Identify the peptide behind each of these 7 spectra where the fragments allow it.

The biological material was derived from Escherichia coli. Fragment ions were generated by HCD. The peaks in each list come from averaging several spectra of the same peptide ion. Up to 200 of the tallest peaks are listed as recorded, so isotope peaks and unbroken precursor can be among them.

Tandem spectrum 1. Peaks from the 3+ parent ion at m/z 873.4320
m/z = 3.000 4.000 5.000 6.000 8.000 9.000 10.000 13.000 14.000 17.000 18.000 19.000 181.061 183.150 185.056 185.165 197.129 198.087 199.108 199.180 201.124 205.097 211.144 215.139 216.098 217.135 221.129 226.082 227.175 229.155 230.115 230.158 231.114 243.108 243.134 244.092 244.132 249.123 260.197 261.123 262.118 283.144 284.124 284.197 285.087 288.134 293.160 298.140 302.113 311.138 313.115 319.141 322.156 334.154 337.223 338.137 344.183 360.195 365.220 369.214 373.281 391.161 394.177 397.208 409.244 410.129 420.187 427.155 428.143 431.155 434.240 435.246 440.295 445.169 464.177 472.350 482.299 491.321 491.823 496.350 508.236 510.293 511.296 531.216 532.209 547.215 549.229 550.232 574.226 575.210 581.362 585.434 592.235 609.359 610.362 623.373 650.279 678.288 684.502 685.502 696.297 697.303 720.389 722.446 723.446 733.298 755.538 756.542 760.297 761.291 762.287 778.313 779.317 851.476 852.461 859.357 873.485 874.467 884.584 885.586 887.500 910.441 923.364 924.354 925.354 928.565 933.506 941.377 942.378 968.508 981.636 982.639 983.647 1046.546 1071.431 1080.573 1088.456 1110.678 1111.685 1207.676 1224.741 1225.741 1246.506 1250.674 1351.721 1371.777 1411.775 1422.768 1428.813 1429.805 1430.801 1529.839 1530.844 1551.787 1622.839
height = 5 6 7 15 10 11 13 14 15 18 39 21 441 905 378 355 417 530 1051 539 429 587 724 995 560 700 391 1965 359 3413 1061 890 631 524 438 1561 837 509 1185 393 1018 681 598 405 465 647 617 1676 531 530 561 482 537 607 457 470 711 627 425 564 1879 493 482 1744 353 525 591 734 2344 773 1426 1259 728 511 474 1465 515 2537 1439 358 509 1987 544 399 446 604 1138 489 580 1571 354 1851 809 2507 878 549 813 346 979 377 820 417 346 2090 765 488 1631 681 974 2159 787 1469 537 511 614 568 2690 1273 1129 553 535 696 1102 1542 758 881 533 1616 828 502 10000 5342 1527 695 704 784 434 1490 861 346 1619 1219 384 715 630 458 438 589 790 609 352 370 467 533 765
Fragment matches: 260.20 = y2 +IK, 373.28 = y3 +L, 472.35 = y4 +V, 585.43 = y5 +L, 684.50 = y6 +V, 755.54 = y7 +A, 884.58 = y8 +E, 981.64 = y9 +P, 491.32 = y9²⁺, 1110.68 = y10 +E, 1530.84 = y14, 243.11 = b2 +QN, 445.17 = b4 +SD, 592.24 = b5 +F, 778.31 = b6 +W, 941.38 = b7 +Y, 1088.46 = b8 +F, 1246.51 = b10 +TG, 1411.78 = y13-H2O, 226.08 = b2-NH3, 313.12 = b3-NH3, 427.16 = b4-H2O, 428.14 = b4-NH3, 574.23 = b5-H2O, 575.21 = b5-NH3, 760.30 = b6-H2O, 761.29 = b6-NH3, 923.36 = b7-H2O, 924.35 = b7-NH3, 1071.43 = b8-NH3, 199.18 = internal LI-CO, 205.10 = internal GF, 221.13 = internal FT-CO, 227.18 = internal LI, 231.11 = internal FT-H2O, 249.12 = internal FT, 283.14 = internal YF-CO, 284.20 = internal AVL, 298.14 = internal PEA, 311.14 = internal YF, 334.15 = internal FW, 397.21 = internal PEAV, 464.18 = internal NSDF, 510.29 = internal PEAVL, 609.36 = internal PEAVLV, 491.82 = y9²⁺ isotope, 511.30 = internal PEAVL isotope, 610.36 = internal PEAVLV isotope, 685.50 = y6 isotope, 756.54 = y7 isotope, 762.29 = b6-NH3 isotope, 779.32 = b6 isotope, 885.59 = y8 isotope, 925.35 = b7-NH3 isotope, 942.38 = b7 isotope, 982.64 = y9 isotope, 983.65 = y9 2nd isotope, 1111.69 = y10 isotope
First choice: QNSDFWYFTGFN(deam)EPEAVLVLIK
Reliability: 0.99
Theoretical neutral mass: 2617.2741 Da | Protein: Xaa-Pro aminopeptidase (pepP, P15034) | Residues the ladder does not order: Q1-N2, S3-D4, T9-G10, F11-N12, I21-K22

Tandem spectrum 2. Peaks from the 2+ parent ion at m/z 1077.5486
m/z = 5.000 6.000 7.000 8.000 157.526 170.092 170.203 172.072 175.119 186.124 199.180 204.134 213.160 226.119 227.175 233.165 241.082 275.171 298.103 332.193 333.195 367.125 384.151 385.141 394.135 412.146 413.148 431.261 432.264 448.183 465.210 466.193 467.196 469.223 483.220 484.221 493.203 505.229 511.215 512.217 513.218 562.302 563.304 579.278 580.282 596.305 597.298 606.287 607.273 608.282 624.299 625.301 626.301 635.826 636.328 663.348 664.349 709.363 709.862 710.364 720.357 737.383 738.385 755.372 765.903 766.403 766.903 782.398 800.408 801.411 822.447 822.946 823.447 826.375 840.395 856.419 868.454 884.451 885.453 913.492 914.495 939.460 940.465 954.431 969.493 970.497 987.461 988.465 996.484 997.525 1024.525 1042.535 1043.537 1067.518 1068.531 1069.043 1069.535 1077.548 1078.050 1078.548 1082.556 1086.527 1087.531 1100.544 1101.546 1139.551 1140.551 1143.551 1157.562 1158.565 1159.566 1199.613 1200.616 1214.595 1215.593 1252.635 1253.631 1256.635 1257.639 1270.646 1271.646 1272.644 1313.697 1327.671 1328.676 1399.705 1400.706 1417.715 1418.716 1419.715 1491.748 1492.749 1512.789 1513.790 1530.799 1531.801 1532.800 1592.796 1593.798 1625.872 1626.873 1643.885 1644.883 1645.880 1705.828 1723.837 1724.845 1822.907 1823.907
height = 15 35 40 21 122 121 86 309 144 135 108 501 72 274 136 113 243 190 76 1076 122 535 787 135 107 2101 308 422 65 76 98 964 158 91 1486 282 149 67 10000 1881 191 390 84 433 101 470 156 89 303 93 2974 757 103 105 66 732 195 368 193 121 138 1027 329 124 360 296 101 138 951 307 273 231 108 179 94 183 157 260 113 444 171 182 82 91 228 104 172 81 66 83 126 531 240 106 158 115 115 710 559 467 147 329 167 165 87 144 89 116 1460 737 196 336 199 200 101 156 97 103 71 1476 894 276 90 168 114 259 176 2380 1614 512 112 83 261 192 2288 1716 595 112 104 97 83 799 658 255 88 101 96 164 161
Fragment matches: 204.13 = y2 +GK, 275.17 = y3 +A, 332.19 = y4 +G, 431.26 = y5 +V, 562.30 = y6 +M, 663.35 = y7 +T, 800.41 = y8 +H, 913.49 = y9 +L, 1042.54 = y10 +E, 1157.56 = y11 +D, 1270.65 = y12 +I, 635.83 = y12²⁺, 1417.72 = y13 +F, 709.36 = y13²⁺, 1530.80 = y14 +L, 765.90 = y14²⁺, 1643.89 = y15 +I, 822.45 = y15²⁺, 241.08 = b2 +Q(pyro)E, 298.10 = b3 +G, 412.15 = b4 +N, 511.22 = b5 +V, 624.30 = b6 +I, 737.38 = b7 +L, 884.45 = b8 +F, 1491.75 = b13, 1592.80 = b14 +T, 1723.84 = b15 +M, 1822.91 = b16 +V, 186.12 = y2-H2O, 782.40 = y8-H2O, 1024.53 = y10-H2O, 1139.55 = y11-H2O, 1252.64 = y12-H2O, 1399.71 = y13-H2O, 1512.79 = y14-H2O, 1625.87 = y15-H2O, 394.14 = b4-H2O, 493.20 = b5-H2O, 606.29 = b6-H2O, 607.27 = b6-NH3, 720.36 = b7-NH3, 1705.83 = b15-H2O, 384.15 = a4, 483.22 = a5, 596.31 = a6, 1077.55 = precursor²⁺, 172.07 = internal GN, 199.18 = internal IL-CO, 213.16 = internal VI, 227.18 = internal IL, 469.22 = internal HTMV, 505.23 = internal FIDE, 333.20 = y4 isotope, 413.15 = b4 isotope, 432.26 = y5 isotope, 484.22 = a5 isotope, 512.22 = b5 isotope, 513.22 = b5 2nd isotope, 563.30 = y6 isotope, 597.30 = a6 isotope, 608.28 = b6-NH3 isotope, 625.30 = b6 isotope, 626.30 = b6 2nd isotope, 636.33 = y12²⁺ isotope, 664.35 = y7 isotope, 709.86 = y13²⁺ isotope, 710.36 = y13²⁺ 2nd isotope, 738.39 = b7 isotope, 766.40 = y14²⁺ isotope, 766.90 = y14²⁺ 2nd isotope, 801.41 = y8 isotope, 822.95 = y15²⁺ isotope, 823.45 = y15²⁺ 2nd isotope, 885.45 = b8 isotope, 914.50 = y9 isotope, 1043.54 = y10 isotope, 1078.05 = precursor²⁺ isotope, 1078.55 = precursor²⁺ 2nd isotope, 1140.55 = y11-H2O isotope, 1158.57 = y11 isotope, 1159.57 = y11 2nd isotope, 1253.63 = y12-H2O isotope, 1271.65 = y12 isotope, 1272.64 = y12 2nd isotope, 1400.71 = y13-H2O isotope, 1418.72 = y13 isotope, 1419.72 = y13 2nd isotope, 1492.75 = b13 isotope, 1513.79 = y14-H2O isotope, 1531.80 = y14 isotope, 1532.80 = y14 2nd isotope, 1593.80 = b14 isotope, 1626.87 = y15-H2O isotope, 1644.88 = y15 isotope, 1645.88 = y15 2nd isotope, 1724.85 = b15 isotope, 1823.91 = b16 isotope
First choice: Q(pyro)EGNVILFIDELHTMVGAGK
Reliability: 0.99
Theoretical neutral mass: 2153.0827 Da | Protein: Chaperone protein ClpB (clpB, P63284) | Residues the ladder does not order: Q1-E2, G19-K20

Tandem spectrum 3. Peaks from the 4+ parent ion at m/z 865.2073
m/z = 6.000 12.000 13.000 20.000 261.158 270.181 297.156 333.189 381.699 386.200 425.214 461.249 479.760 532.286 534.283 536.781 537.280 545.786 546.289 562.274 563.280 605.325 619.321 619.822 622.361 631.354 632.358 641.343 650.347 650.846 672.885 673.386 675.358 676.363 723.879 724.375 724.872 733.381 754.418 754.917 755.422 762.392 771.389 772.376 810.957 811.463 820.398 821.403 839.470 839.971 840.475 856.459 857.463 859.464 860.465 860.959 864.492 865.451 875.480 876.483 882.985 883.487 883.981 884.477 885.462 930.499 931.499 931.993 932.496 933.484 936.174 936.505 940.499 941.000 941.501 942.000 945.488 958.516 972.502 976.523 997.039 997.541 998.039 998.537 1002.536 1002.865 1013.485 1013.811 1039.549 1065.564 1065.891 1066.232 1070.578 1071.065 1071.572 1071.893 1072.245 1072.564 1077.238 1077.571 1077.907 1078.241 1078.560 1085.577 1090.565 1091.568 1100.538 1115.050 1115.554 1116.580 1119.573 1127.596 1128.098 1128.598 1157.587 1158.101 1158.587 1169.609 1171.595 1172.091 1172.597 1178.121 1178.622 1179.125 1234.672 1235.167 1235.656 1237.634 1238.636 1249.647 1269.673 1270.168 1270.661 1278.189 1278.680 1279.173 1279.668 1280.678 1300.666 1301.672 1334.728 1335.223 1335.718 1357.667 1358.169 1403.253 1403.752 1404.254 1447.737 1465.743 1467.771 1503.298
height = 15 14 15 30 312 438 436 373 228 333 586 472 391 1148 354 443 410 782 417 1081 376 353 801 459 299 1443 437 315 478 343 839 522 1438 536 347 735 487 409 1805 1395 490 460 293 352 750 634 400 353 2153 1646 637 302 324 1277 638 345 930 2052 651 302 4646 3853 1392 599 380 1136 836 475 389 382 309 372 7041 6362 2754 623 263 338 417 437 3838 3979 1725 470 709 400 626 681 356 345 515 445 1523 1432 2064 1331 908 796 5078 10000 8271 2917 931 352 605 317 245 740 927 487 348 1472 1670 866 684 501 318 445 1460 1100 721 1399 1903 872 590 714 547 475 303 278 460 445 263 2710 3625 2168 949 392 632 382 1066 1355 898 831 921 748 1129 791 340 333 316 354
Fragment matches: 622.36 = y11²⁺, 672.89 = y12²⁺ +T, 754.42 = y13²⁺ +Y, 810.96 = y14²⁺ +L, 839.47 = y15²⁺ +G, 882.99 = y16²⁺ +S, 940.50 = y17²⁺ +D, 997.04 = y18²⁺ +L, 1070.58 = y19²⁺ +F, 936.17 = y25³⁺, 1467.77 = y26²⁺ +Q, 1503.30 = y27²⁺ +A, 1002.54 = y27³⁺, 1465.74 = b13, 733.38 = b13²⁺, 1119.57 = y20-NH3²⁺, 1169.61 = y21-H2O²⁺, 1269.67 = y23-H2O²⁺, 771.39 = b7-H2O, 772.38 = b7-NH3, 386.20 = b7-H2O²⁺, 885.46 = b8-NH3, 972.50 = b9-NH3, 1085.58 = b10-NH3, 1300.67 = b12-H2O, 1447.74 = b13-H2O, 724.38 = b13-H2O²⁺, 1249.65 = b23-H2O²⁺, 261.16 = internal FL, 297.16 = internal PQA, 425.21 = internal PQAQ, 562.27 = internal PQAQH, 675.36 = internal PQAQHI, 563.28 = internal PQAQH isotope, 673.39 = y12²⁺ isotope, 676.36 = internal PQAQHI isotope, 724.87 = b13-H2O²⁺ isotope, 754.92 = y13²⁺ isotope, 755.42 = y13²⁺ 2nd isotope, 811.46 = y14²⁺ isotope, 839.97 = y15²⁺ isotope, 840.48 = y15²⁺ 2nd isotope, 883.49 = y16²⁺ isotope, 883.98 = y16²⁺ 2nd isotope, 884.48 = y16²⁺ 3rd isotope, 936.51 = y25³⁺ isotope, 941.00 = y17²⁺ isotope, 941.50 = y17²⁺ 2nd isotope, 942.00 = y17²⁺ 3rd isotope, 997.54 = y18²⁺ isotope, 998.04 = y18²⁺ 2nd isotope, 998.54 = y18²⁺ 3rd isotope, 1002.87 = y27³⁺ isotope, 1071.07 = y19²⁺ isotope, 1071.57 = y19²⁺ 2nd isotope, 1270.17 = y23-H2O²⁺ isotope, 1270.66 = y23-H2O²⁺ 2nd isotope, 1301.67 = b12-H2O isotope
First choice: QVPQAQHISLTN(deam)FLDSGLYTSLTERLVAAQR
Reliability: 0.45
Next best: Q(deam)VPQAQHISLTNFLDSGLYTSLTERLVAAQR 0.25; QVPQAQ(deam)HISLTNFLDSGLYTSLTERLVAAQR 0.15
Protein: PTS system mannitol-specific EIICBA component (mtlA, P00550)

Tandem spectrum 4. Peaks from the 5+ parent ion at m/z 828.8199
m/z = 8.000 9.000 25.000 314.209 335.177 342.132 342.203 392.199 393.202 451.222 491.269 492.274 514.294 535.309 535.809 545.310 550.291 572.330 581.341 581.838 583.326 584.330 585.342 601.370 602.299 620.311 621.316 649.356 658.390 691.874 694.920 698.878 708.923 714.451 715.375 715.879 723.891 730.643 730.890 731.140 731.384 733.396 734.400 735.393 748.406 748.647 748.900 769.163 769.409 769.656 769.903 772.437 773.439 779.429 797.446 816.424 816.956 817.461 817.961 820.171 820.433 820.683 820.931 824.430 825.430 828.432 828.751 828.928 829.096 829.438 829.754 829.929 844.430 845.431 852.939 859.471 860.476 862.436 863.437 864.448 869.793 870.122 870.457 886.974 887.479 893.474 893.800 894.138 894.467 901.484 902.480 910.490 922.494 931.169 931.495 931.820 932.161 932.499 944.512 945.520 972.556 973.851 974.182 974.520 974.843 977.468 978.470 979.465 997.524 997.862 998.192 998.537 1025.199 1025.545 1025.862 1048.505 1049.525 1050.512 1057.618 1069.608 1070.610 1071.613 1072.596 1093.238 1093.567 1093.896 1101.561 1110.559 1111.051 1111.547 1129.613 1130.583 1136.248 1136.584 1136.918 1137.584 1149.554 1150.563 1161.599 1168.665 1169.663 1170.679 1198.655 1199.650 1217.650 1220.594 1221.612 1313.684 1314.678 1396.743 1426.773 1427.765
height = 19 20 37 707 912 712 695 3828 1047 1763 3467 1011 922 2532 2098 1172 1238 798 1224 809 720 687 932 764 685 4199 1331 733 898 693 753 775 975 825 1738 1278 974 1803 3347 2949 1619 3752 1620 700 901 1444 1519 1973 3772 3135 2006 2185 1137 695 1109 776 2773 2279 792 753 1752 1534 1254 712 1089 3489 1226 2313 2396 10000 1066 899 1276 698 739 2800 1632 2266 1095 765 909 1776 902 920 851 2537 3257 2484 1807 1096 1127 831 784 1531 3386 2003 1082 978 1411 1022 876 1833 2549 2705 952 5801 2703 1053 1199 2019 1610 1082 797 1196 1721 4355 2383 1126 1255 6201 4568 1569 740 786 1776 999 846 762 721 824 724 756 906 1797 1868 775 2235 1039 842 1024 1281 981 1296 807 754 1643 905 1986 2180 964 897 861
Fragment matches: 335.18 = y3 +MGK, 392.20 = y4 +G, 491.27 = y5 +V, 620.31 = y6 +E, 733.40 = y7 +L, 862.44 = y8 +E, 977.47 = y9 +D, 1048.51 = y10 +A, 1149.55 = y11 +T, 1220.59 = y12 +A, 451.22 = b4, 550.29 = b5 +V, 649.36 = b6 +V, 581.34 = b10²⁺, 708.92 = b13²⁺ +AAI, 816.96 = b15²⁺ +TD, 824.43 = b22³⁺, 870.12 = b23³⁺ +H, 1396.74 = b25²⁺ +AI, 931.50 = b25³⁺, 1093.57 = b30³⁺, 602.30 = y6-H2O, 844.43 = y8-H2O, 902.48 = b8-H2O, 572.33 = b10-H2O²⁺, 901.48 = b16-NH3²⁺, 825.43 = precursor-NH3⁵⁺, 342.20 = internal LEV, 393.20 = y4 isotope, 492.27 = y5 isotope, 581.84 = b10²⁺ isotope, 621.32 = y6 isotope, 734.40 = y7 isotope, 735.39 = y7 2nd isotope, 817.46 = b15²⁺ isotope, 817.96 = b15²⁺ 2nd isotope, 845.43 = y8-H2O isotope, 863.44 = y8 isotope, 864.45 = y8 2nd isotope, 870.46 = b23³⁺ isotope, 931.82 = b25³⁺ isotope, 932.16 = b25³⁺ 2nd isotope, 932.50 = b25³⁺ 3rd isotope, 978.47 = y9 isotope, 979.47 = y9 2nd isotope, 1049.53 = y10 isotope, 1050.51 = y10 2nd isotope, 1093.90 = b30³⁺ isotope, 1150.56 = y11 isotope, 1221.61 = y12 isotope
First choice: Q(pyro)PLEVVRDKLAAITDWTAEN(deam)VHHAIQATADELEVGMGK
Reliability: 0.99
Theoretical neutral mass: 4139.0634 Da | Protein: Glutamate--tRNA ligase (gltX, P04805) | Residues the ladder does not order: Q1-E4, R7-L10, A11-I13, T14-D15, W16-H22, A24-I25, M36-K38

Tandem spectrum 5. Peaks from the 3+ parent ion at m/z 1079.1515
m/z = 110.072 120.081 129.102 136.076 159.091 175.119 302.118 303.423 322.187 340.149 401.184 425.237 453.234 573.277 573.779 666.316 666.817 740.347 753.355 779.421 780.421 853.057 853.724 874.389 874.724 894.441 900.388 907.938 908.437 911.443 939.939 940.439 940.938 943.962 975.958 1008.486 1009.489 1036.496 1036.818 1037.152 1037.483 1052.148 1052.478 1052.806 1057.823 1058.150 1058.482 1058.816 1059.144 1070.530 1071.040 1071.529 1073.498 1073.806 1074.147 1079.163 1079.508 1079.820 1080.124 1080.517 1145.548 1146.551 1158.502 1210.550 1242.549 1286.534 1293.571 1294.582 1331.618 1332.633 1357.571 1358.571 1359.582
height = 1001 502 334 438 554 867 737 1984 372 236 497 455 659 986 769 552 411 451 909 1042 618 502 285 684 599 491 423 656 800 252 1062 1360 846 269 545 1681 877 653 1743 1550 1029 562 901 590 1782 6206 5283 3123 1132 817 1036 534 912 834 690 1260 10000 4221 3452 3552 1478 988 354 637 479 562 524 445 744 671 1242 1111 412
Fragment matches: 175.12 = y1 +R, 322.19 = y2 +F, 779.42 = y6, 894.44 = y7 +D, 1008.49 = y8 +N, 1145.55 = y9 +H, 573.28 = y9²⁺, 1331.62 = y10 +W, 666.32 = y10²⁺, 939.94 = y15²⁺, 340.15 = b3 +Q(pyro)LD, 453.23 = b4 +L, 753.36 = b6 +YH, 900.39 = b7 +M(ox), 1286.53 = b10 +QEE, 1357.57 = b11 +A, 907.94 = y15-CH4SO²⁺, 1293.57 = b11-CH4SO, 425.24 = a4, 1057.82 = precursor-CH4SO³⁺, 1079.16 = precursor³⁺, 302.12 = internal PGM(ox), 401.18 = internal PGM(ox)V, 110.07 = immonium H, 120.08 = immonium F, 136.08 = immonium Y, 159.09 = immonium W, 573.78 = y9²⁺ isotope, 666.82 = y10²⁺ isotope, 780.42 = y6 isotope, 908.44 = y15-CH4SO²⁺ isotope, 940.44 = y15²⁺ isotope, 940.94 = y15²⁺ 2nd isotope, 1009.49 = y8 isotope, 1058.15 = precursor-CH4SO³⁺ isotope, 1058.48 = precursor-CH4SO³⁺ 2nd isotope, 1058.82 = precursor-CH4SO³⁺ 3rd isotope, 1146.55 = y9 isotope, 1294.58 = b11-CH4SO isotope, 1332.63 = y10 isotope, 1358.57 = b11 isotope, 1359.58 = b11 2nd isotope
First choice: Q(pyro)LDLYHM(ox)QEEAPGM(ox)VFWHNDGWTIFR
Reliability: 0.99
Theoretical neutral mass: 3234.4328 Da | Protein: Threonine--tRNA ligase (thrS, P0A8M3) | Residues the ladder does not order: Q1-D3, Y5-H6, Q8-E10, P12-F16, G21-I24

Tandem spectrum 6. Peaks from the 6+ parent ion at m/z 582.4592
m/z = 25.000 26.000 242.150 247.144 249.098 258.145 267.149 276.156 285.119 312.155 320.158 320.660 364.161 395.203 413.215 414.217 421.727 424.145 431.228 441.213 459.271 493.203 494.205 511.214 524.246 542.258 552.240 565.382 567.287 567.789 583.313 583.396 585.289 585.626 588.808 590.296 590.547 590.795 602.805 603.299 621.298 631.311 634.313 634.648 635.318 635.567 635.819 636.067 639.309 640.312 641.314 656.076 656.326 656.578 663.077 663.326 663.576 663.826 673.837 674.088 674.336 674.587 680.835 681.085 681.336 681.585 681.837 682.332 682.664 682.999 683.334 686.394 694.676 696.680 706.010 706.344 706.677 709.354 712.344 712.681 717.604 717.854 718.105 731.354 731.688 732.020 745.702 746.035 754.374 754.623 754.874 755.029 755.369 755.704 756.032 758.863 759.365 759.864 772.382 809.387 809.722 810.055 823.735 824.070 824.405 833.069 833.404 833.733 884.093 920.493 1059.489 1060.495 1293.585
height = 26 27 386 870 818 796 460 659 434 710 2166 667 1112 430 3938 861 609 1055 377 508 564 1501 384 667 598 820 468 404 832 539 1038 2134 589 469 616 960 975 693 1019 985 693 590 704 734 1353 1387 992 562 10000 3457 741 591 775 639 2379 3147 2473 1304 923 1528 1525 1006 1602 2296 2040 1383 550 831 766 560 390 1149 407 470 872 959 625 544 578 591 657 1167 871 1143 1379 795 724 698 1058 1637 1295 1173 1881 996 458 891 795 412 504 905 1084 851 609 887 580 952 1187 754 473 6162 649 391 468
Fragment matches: 276.16 = y2 +EK, 413.22 = y3 +H, 542.26 = y4 +E, 639.31 = y5 +P, 320.16 = y5²⁺, 242.15 = b2 +QL, 809.39 = b6, 754.37 = b18³⁺, 258.15 = y2-H2O, 395.20 = y3-H2O, 524.25 = y4-H2O, 621.30 = y5-H2O, 663.33 = y11-NH3²⁺, 312.16 = b3-NH3, 758.86 = b12-H2O²⁺, 364.16 = internal PEH, 493.20 = internal PEHE, 320.66 = y5²⁺ isotope, 414.22 = y3 isotope, 494.21 = internal PEHE isotope, 640.31 = y5 isotope, 641.31 = y5 2nd isotope, 663.83 = y11-NH3²⁺ isotope, 759.37 = b12-H2O²⁺ isotope, 759.86 = b12-H2O²⁺ 2nd isotope
First choice: QLSFFWRPEEVDVSRDRIDYQALPEHEK
Reliability: 0.90
Theoretical neutral mass: 3488.7113 Da | Protein: Ribonucleoside-diphosphate reductase 1 subunit beta (nrdB, P69924) | Residues the ladder does not order: Q1-L2, S3-W6, R7-I18, D19-L23, E27-K28

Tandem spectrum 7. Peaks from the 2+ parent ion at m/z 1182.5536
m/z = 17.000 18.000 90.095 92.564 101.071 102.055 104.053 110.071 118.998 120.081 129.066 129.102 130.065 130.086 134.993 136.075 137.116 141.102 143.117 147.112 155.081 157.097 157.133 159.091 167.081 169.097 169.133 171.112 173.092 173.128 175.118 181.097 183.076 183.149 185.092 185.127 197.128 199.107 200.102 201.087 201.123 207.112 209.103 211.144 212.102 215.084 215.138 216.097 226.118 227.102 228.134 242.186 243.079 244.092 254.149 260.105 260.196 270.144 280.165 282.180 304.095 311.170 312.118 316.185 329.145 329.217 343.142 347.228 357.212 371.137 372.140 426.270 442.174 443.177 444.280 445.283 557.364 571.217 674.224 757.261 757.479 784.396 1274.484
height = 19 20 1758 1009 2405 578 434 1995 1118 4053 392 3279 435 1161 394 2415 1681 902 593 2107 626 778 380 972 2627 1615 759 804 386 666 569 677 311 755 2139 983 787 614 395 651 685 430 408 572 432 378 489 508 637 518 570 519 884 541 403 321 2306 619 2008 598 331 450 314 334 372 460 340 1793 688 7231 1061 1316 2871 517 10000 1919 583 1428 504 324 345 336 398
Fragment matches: 147.11 = y1 +K, 260.20 = y2 +L, 347.23 = y3 +S, 444.28 = y4 +P, 557.36 = y5 +I, 757.48 = y7 +SL, 243.08 = b2 +Q(pyro)M, 371.14 = b3 +Q, 442.17 = b4 +A, 571.22 = b5 +E, 674.22 = b6 +C, 1274.48 = b11, 129.10 = y1-H2O, 130.09 = y1-NH3, 242.19 = y2-H2O, 329.22 = y3-H2O, 426.27 = y4-H2O, 757.26 = b7-H2O, 215.08 = a2, 343.14 = a3, 157.10 = internal PS-CO, 167.08 = internal PS-H2O, 173.09 = internal AE-CO, 173.13 = internal SL-CO, 183.08 = internal AE-H2O, 183.15 = internal IP-CO, 185.09 = internal PS, 200.10 = internal QA, 201.09 = internal AE, 201.12 = internal SL, 209.10 = internal HA, 211.14 = internal IP, 216.10 = internal TN, 260.11 = internal MQ, 304.10 = internal AEC, 329.15 = internal QAE, 101.07 = immonium Q, 102.06 = immonium E, 104.05 = immonium M, 110.07 = immonium H, 120.08 = immonium F, 372.14 = b3 isotope, 443.18 = b4 isotope, 445.28 = y4 isotope
First choice: Q(pyro)MQAECTFTNHAFDSLIPSLK
Reliability: 0.99
Theoretical neutral mass: 2363.0926 Da | Protein: ABC transporter arginine-binding protein 1 (artJ, P30860) | Residues the ladder does not order: Q1-M2, T7-H11, A12-D14, S15-L16